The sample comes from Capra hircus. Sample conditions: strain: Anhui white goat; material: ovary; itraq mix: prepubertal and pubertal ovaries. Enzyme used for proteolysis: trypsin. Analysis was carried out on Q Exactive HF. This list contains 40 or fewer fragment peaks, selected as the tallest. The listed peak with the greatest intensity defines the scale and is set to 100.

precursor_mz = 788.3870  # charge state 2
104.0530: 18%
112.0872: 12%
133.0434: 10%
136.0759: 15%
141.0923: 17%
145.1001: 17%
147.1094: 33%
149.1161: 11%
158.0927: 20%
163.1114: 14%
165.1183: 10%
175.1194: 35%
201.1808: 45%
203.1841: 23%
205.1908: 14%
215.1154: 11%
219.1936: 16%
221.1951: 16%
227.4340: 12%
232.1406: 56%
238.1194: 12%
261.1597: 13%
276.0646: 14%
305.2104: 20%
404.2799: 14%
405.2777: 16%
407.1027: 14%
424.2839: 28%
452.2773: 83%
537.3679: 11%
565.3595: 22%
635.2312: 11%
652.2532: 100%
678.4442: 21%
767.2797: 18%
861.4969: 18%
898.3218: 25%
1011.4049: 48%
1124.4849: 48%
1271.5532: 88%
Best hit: [iTRAQ8plex]-FILMDC[Carbamidomethyl]MEGR, probability 99%
Chemical formula: C60[13C]7H110N17[15N]O19S3 | Calculated monoisotopic mass: 1574.7562 Da | Protein: Ragulator complex protein LAMTOR2 (LAMTOR2, A0A452G7R0) | Protein's organism: Capra hircus | Residues the ladder does not order: C6-E8
Marked peaks:
y1 +R	175.1194
y2 +G	232.1406
y5 +C[Carbamidomethyl]ME	652.2532
y6 +D	767.2797
y7 +M	898.3218
y8 +L	1011.4049
y9 +I	1124.4849
b1 +[iTRAQ8plex]-F	452.2773
b2 +I	565.3595
b3 +L	678.4442
y1-NH3	158.0927
y2-NH3	215.1154
y5-NH3	635.2312
a1	424.2839
a2	537.3679
internal-DC[Carbamidomethyl]	276.0646
internal-MDC[Carbamidomethyl]	407.1027
immonium M	104.0530
immonium R-NH3	112.0872
immonium C(cam)	133.0434
whole tag	305.2104